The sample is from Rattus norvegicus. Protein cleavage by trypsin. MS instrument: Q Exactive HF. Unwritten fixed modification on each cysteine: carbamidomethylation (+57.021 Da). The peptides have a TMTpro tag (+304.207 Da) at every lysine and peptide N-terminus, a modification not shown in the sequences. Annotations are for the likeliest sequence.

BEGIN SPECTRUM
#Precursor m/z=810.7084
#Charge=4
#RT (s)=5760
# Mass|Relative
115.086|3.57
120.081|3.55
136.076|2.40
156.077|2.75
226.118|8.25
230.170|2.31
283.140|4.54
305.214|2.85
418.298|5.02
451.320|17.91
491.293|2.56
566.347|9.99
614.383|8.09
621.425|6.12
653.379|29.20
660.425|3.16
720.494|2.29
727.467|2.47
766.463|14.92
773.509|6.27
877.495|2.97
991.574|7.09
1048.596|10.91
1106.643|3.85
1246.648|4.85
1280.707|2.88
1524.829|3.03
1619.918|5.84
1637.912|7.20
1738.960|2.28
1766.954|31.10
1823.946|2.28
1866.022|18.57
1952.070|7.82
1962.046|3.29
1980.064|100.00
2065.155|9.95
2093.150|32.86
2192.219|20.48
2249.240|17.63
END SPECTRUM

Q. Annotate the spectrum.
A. 451.320 is y1; 566.347 is y2; 653.379 is y3; 766.463 is y4; 991.574 is y6; 1048.596 is y7; 491.293 is b1; 1280.707 is b8; 1524.829 is b10; 1637.912 is b11; 1766.954 is b12; 1866.022 is b13; 1980.064 is b14; 2093.150 is b15; 2192.219 is b16; 2249.240 is b17; 877.495 is y5-NH3; 1962.046 is b14-H2O; 1738.960 is a12; 1952.070 is a14; 2065.155 is a15; 226.118 is int. PQ; 283.140 is int. GPQ; 120.081 is imm(F); 305.214 is tag ion

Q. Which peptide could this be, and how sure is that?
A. WQTSGIFRPFIEVNIVGPQLSDK [99%]